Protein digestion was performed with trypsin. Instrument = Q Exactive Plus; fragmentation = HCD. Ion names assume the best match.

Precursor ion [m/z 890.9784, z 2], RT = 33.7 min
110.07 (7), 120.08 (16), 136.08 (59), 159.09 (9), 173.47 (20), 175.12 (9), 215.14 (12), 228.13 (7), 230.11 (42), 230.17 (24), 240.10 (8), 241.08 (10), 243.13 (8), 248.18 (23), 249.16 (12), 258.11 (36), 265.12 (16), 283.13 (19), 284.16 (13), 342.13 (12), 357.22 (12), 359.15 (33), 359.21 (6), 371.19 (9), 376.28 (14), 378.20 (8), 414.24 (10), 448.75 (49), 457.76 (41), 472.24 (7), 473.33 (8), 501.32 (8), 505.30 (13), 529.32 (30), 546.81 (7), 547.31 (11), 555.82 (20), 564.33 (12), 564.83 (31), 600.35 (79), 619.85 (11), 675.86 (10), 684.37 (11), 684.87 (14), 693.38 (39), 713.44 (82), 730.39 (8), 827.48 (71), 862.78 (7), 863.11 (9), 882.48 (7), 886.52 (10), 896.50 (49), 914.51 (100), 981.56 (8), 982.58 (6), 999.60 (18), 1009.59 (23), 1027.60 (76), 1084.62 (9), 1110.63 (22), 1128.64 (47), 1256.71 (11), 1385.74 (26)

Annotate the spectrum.
283.13 -> y2; 359.21 -> b1; 529.32 -> b3; 600.35 -> b4; 713.44 -> b5; 827.48 -> b6; 914.51 -> b7; 1027.60 -> b8; 1128.64 -> b9; 1256.71 -> b10; 1385.74 -> b11; 265.12 -> y2-H2O; 378.20 -> y3-H2O; 896.50 -> b7-H2O; 1009.59 -> b8-H2O; 1110.63 -> b9-H2O; 501.32 -> a3; 886.52 -> a7; 999.60 -> a8; 215.14 -> internal LT; 228.13 -> internal LN; 230.11 -> internal TQ; 240.10 -> internal QE-H2O; 243.13 -> internal EL; 258.11 -> internal QE; 359.15 -> internal TQE; 371.19 -> internal QEL; 472.24 -> internal LTQE; 136.08 -> immonium Y; 230.17 -> intact tag

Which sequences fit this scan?
[TMT6plex]-EGLALNSLTQELYT
Certainty: confident
Alternatives: none in contention

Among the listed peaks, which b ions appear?
b1, b3, b4, b5, b6, b7, b8, b9, b10 and b11.

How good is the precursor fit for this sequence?
Theory gives m/z 890.9801; the error is then -2.0 ppm.

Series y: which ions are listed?
y2.